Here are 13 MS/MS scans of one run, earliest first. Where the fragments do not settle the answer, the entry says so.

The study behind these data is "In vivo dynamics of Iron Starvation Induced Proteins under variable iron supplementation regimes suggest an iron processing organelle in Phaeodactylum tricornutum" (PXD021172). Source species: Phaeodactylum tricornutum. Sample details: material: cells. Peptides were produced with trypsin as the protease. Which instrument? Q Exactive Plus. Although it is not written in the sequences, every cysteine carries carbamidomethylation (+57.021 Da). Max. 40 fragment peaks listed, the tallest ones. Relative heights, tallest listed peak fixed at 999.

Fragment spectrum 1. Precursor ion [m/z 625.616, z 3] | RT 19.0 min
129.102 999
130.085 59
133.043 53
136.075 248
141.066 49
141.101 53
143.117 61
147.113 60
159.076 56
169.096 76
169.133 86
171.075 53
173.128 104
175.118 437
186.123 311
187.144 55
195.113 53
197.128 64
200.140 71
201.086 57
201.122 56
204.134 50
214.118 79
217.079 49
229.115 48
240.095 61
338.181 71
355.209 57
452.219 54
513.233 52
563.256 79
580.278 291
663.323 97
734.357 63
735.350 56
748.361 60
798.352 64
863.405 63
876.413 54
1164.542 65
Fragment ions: 175.118 y1 | 338.181 y2 | 452.219 y3 | 580.278 y4 | 798.352 y6 | 200.140 b2 | 563.256 y4-NH3 | 663.323 y5-CH4SO | 734.357 y6-CH4SO | 136.075 Y immonium
Hits:
1) AKQQFTDEEAM[+15.9949]QNYR, probability 90%
Mods: oxidation on M11; Matched intensity: 33%; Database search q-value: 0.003; Organism: Phaeodactylum tricornutum; Residues whose order the peaks leave open: A1-K2, Q3-E9, A10-M11

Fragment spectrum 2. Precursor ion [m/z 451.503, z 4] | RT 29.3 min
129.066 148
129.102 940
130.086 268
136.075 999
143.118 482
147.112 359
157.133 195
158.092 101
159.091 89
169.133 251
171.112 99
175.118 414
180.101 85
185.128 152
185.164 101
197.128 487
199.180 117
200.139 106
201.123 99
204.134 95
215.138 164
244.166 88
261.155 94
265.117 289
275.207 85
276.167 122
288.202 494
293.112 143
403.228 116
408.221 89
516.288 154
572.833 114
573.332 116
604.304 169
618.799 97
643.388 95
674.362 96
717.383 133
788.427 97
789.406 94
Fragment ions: 147.112 y1 | 275.207 y2 | 516.288 y9++ | 572.833 y10++ | 171.112 b2 | 129.102 y1-H2O | 130.086 y1-NH3 | 143.118 a2 | 136.075 Y immonium | 573.332 y10++ isotope
Hits:
1) AVYEPVLAEEKEAVKK, probability 90%
Mods: none; Matched intensity: 43%; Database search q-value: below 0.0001; Organism: Phaeodactylum tricornutum; Residues whose order the peaks leave open: A1-V2, Y3-V6, A8-V14

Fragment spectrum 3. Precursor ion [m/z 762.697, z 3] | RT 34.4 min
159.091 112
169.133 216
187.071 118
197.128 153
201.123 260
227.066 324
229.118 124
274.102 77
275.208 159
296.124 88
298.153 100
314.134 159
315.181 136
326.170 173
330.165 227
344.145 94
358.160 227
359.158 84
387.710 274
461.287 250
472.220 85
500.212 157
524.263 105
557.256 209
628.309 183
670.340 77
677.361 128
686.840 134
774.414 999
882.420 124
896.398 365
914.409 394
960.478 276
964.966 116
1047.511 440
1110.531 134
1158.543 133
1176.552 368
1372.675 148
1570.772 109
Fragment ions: 275.208 y2 | 461.287 y3 | 677.361 y5 | 774.414 y6 | 387.710 y6++ | 960.478 y8 | 1047.511 y9 | 524.263 y9++ | 1176.552 y10 | 1372.675 y12 | 686.840 y12++ | 1570.772 y14 | 964.966 y17++ | 358.160 b3 | 914.409 b8 | 1110.531 b10 | 1158.543 y10-H2O | 227.066 b2-H2O | 896.398 b8-H2O | 330.165 a3 | 169.133 int(PV-CO) | 187.071 int(GE) | 197.128 int(PV) | 201.123 int(DI-CO) | 229.118 int(DI) | 274.102 int(ESG) | 296.124 int(EPS-H2O) | 314.134 int(EPS) | 315.181 int(WK) | 326.170 int(PVE) | 344.145 int(DID) | 359.158 int(DDK) | 500.212 int(PSEW) | 628.309 int(PSEWK) | 159.091 W immonium
Hits:
1) [+42.0106]-SDIDDKPTPVESGEPSEWKK, probability 99%
Mods: acetylation on the N-terminus; Matched intensity: 93%; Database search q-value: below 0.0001; Organism: Phaeodactylum tricornutum; Residues whose order the peaks leave open: S1-I3, D4-K6, P7-T8, P9-V10, G13-E14, S16-E17

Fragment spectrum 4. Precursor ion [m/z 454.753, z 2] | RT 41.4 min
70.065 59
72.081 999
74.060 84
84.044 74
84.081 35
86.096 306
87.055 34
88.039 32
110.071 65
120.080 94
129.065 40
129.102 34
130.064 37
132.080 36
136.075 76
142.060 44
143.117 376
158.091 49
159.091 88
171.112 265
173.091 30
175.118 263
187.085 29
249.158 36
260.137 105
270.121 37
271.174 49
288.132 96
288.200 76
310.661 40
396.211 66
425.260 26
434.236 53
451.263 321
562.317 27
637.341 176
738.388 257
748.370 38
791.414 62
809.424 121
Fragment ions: 175.118 y1 | 288.200 y2 | 451.263 y3 | 637.341 y4 | 738.388 y5 | 809.424 y6 | 171.112 b2 | 158.091 y1-NH3 | 271.174 y2-NH3 | 434.236 y3-NH3 | 310.661 y4-NH3++ | 791.414 y6-H2O | 396.211 y6-H2O++ | 143.117 a2 | 173.091 int(AT) | 260.137 int(TW-CO) | 270.121 int(TW-H2O) | 288.132 int(TW) | 72.081 V immonium | 74.060 T immonium | 86.096 L/I immonium | 136.075 Y immonium | 159.091 W immonium
Hits:
1) VATWYLR, probability 99%
Mods: none; Matched intensity: 84%; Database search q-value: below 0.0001; Organism: Phaeodactylum tricornutum; Residues whose order the peaks leave open: none

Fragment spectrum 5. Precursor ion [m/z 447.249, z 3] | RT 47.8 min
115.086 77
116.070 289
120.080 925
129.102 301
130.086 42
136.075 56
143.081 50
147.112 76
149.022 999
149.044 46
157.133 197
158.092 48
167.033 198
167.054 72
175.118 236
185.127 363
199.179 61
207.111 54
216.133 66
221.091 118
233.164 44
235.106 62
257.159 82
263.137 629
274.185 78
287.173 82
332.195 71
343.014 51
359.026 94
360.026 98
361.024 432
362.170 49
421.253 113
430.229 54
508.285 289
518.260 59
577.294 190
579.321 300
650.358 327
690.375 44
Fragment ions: 175.118 y1 | 274.185 y2 | 421.253 y3 | 508.285 y4 | 579.321 y5 | 650.358 y6 | 216.133 b2 | 430.229 b4 | 577.294 b5 | 690.375 b6 | 158.092 y1-NH3 | 257.159 y2-NH3 | 332.195 int(FIA) | 362.170 int(VDF) | 120.080 F immonium
Hits:
1) SKVDFIAASFVR, probability 99%
Mods: none; Matched intensity: 39%; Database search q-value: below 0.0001; Organism: Phaeodactylum tricornutum; Residues whose order the peaks leave open: S1-K2, V3-D4

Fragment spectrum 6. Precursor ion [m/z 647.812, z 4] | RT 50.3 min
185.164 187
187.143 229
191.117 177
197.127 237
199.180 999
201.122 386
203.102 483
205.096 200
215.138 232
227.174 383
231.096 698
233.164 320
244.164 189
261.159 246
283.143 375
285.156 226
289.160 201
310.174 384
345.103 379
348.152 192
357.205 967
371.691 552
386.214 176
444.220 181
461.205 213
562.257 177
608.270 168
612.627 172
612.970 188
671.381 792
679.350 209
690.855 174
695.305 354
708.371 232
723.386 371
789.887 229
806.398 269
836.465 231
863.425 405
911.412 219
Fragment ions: 310.174 y2 | 562.257 y4 | 911.412 y15++ | 227.174 b2 | 806.398 b7-H2O | 199.180 a2
Hits:
1) LLTEFYGTNIQHIEM[+15.9949]GYHDYK, probability 60%

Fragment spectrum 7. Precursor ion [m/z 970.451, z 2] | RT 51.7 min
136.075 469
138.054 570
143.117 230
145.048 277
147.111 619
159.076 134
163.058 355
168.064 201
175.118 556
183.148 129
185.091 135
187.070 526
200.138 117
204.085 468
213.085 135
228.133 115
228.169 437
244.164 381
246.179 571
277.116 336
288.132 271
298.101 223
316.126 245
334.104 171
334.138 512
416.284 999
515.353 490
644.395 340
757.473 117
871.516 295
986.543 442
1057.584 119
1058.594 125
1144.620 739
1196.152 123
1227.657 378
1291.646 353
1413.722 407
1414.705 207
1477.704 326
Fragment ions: 147.111 y1 | 246.179 y2 | 416.284 y4 | 515.353 y5 | 644.395 y6 | 757.473 y7 | 871.516 y8 | 986.543 y9 | 1057.584 y10 | 1144.620 y11 | 1291.646 y12 | 1477.704 y14 | 187.070 b2 | 334.138 b3 | 228.169 y2-H2O | 316.126 b3-H2O | 159.076 a2 | 200.138 int(NI-CO) | 228.133 int(NI) | 277.116 int(FE) | 334.104 int(GEM[+15.9949]) | 1058.594 y10 isotope
Hits:
1) EGFEGEM[+15.9949]SADNIEVGIVK, probability 99%
Mods: oxidation on M7; Matched intensity: 60%; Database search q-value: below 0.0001; Organism: Phaeodactylum tricornutum; Residues whose order the peaks leave open: E1-G2, G5-E6, G15-I16

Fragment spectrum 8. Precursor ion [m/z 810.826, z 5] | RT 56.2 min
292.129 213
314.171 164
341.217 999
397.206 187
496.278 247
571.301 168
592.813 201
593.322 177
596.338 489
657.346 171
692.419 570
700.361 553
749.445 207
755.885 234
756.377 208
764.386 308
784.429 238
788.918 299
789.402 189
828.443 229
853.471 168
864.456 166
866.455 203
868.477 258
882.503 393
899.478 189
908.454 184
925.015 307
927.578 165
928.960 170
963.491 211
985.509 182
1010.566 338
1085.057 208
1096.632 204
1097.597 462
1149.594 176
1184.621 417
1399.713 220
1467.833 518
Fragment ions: 341.217 y3 | 596.338 y6 | 882.503 y9 | 1010.566 y11 | 1097.597 y12 | 1184.621 y13 | 592.813 y13++ | 1399.713 y15 | 700.361 y15++ | 764.386 y16++ | 864.456 y18++ | 928.960 y19++ | 985.509 y20++ | 657.346 y20+++ | 1085.057 y22++ | 314.171 b3 | 899.478 b8 | 571.301 b10++ | 755.885 y16-NH3++ | 397.206 b4-H2O | 496.278 b5-H2O
Hits:
1) AIETVEKQNQAEIDALKAQIESLQSQSSGAASKPSAPPK, probability 90%
Mods: none; Matched intensity: 58%; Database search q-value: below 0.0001; Residues whose order the peaks leave open: A1-E3, T4-Q8, N9-Q10, A11-K17, A18-Q19, S22-L23, S25-Q26, G29-A30, A31-K33, P34-A36, P37-K39

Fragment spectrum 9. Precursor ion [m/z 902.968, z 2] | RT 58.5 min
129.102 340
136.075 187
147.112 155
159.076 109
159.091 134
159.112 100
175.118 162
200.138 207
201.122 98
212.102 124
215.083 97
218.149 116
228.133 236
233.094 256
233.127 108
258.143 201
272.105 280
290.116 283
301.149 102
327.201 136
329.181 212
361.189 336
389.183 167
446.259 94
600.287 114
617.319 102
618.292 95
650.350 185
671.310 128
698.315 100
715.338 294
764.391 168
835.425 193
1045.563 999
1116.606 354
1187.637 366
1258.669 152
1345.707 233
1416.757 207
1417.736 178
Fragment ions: 147.112 y1 | 218.149 y2 | 446.259 y4 | 650.350 y6 | 764.391 y7 | 835.425 y8 | 1045.563 y10 | 1116.606 y11 | 1187.637 y12 | 1258.669 y13 | 1345.707 y14 | 233.094 b2 | 290.116 b3 | 389.183 b4 | 618.292 b7 | 129.102 y1-H2O | 200.138 y2-H2O | 201.122 y2-NH3 | 215.083 b2-H2O | 272.105 b3-H2O | 671.310 b8-H2O | 361.189 a4 | 159.076 int(TG) | 228.133 int(GVA) | 258.143 int(TGV) | 301.149 int(ASAA) | 329.181 int(TGVA)
Hits:
1) MTGVASAAAPLANGFDIAK, probability 99%
Mods: none; Matched intensity: 76%; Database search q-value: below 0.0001; Organism: Phaeodactylum tricornutum; Residues whose order the peaks leave open: M1-T2, P10-L11, G14-F15, D16-I17

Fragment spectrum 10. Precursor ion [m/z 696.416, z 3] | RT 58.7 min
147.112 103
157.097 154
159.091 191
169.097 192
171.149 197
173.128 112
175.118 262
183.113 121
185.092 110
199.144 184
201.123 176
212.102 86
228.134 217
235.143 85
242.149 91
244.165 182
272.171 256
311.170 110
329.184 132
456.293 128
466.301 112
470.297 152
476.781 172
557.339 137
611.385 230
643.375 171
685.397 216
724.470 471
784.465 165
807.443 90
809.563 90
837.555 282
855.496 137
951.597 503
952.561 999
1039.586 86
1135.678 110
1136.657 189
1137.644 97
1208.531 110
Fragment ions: 175.118 y1 | 456.293 y4 | 557.339 y5 | 685.397 y6 | 784.465 y7 | 855.496 y8 | 952.561 y9 | 476.781 y9++ | 1039.586 y10 | 611.385 b5 | 724.470 b6 | 837.555 b7 | 951.597 b8 | 1135.678 b10 | 809.563 a7 | 157.097 int(PS-CO) | 169.097 int(PA) | 185.092 int(PS) | 212.102 int(NP) | 228.134 int(LN)
Hits:
1) RLVELLLNPSPAVQTPALR, probability 99%
Mods: none; Matched intensity: 62%; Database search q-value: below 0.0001; Organism: Phaeodactylum tricornutum; Residues whose order the peaks leave open: R1-L5, P16-L18

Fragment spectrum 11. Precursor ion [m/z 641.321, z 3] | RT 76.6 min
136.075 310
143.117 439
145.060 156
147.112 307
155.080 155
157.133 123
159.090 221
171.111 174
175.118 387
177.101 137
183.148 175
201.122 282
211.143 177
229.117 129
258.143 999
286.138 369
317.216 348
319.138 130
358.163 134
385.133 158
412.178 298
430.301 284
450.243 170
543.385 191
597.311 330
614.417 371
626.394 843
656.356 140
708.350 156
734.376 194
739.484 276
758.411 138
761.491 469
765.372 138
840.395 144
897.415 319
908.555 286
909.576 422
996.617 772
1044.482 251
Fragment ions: 175.118 y1 | 450.243 y3 | 597.311 y4 | 840.395 y6 | 897.415 y7 | 1044.482 y8 | 171.111 b2 | 765.372 b8 | 143.117 a2 | 319.138 int(FGN) | 385.133 int(GPDD)
Hits:
1) GIGPDDPIIFGNEFFQR, probability 99%
Mods: none; Matched intensity: 23%; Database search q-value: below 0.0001; Organism: Phaeodactylum tricornutum; Residues whose order the peaks leave open: G1-I2, G3-I8, N12-E13, F15-Q16

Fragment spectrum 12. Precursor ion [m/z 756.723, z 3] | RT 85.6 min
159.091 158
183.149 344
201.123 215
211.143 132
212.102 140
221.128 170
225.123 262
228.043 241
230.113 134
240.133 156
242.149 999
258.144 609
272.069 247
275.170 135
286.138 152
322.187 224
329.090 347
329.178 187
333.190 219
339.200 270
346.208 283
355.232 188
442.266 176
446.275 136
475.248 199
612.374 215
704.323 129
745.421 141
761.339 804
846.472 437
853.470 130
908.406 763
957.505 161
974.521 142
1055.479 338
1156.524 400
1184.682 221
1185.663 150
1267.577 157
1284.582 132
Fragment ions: 275.170 y2 | 346.208 y3 | 475.248 y4 | 704.323 y6 | 761.339 y7 | 908.406 y8 | 1055.479 y9 | 1156.524 y10 | 1284.582 y11 | 242.149 b2 | 355.232 b3 | 442.266 b4 | 612.374 b6 | 258.144 y2-NH3 | 329.178 y3-NH3 | 225.123 b2-NH3 | 853.470 b9-H2O | 201.123 int(LS) | 212.102 int(QT-H2O) | 230.113 int(QT)
Hits:
1) LQLSGLASTLQTFFGNDEAQK, probability 99%
Mods: none; Matched intensity: 61%; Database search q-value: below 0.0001; Organism: Phaeodactylum tricornutum; Residues whose order the peaks leave open: L1-Q2, G5-L6, A7-L10, N16-D17, Q20-K21

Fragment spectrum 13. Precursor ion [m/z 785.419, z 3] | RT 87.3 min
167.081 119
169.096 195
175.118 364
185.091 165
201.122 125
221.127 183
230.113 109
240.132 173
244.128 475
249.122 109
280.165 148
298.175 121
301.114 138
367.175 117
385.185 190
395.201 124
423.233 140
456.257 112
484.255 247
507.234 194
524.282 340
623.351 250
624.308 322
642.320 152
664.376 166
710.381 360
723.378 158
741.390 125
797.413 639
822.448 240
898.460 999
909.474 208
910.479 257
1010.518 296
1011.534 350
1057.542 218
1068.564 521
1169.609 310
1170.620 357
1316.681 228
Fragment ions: 175.118 y1 | 423.233 y3 | 524.282 y4 | 623.351 y5 | 710.381 y6 | 797.413 y7 | 898.460 y8 | 1011.534 y9 | 1068.564 y10 | 1169.609 y11 | 1316.681 y12 | 642.320 b6 | 741.390 b7 | 169.096 b2-H2O | 240.132 b3-H2O | 624.308 b6-H2O | 723.378 b7-H2O | 167.081 int(PS-H2O) | 185.091 int(PS) | 201.122 int(SI) | 280.165 int(PSI-H2O) | 298.175 int(PSI) | 367.175 int(PTW-H2O) | 385.185 int(PTW) | 484.255 int(PTWV) | 1170.620 y11 isotope
Hits:
1) VSAPTWVPSIFTGITSSVTTFR, probability 99%
Mods: none; Matched intensity: 72%; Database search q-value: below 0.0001; Organism: Phaeodactylum tricornutum; Residues whose order the peaks leave open: V1-W6, P8-I10, T20-F21
Likely interfering peptide: FTFDSDLGTVFITSGTGVIGYR, charge 3, m/z 785.06; its peaks: 249.122 b2 | 395.201 y3 | 664.376 y6 | 822.448 y8 | 909.474 y9 | 1010.518 y10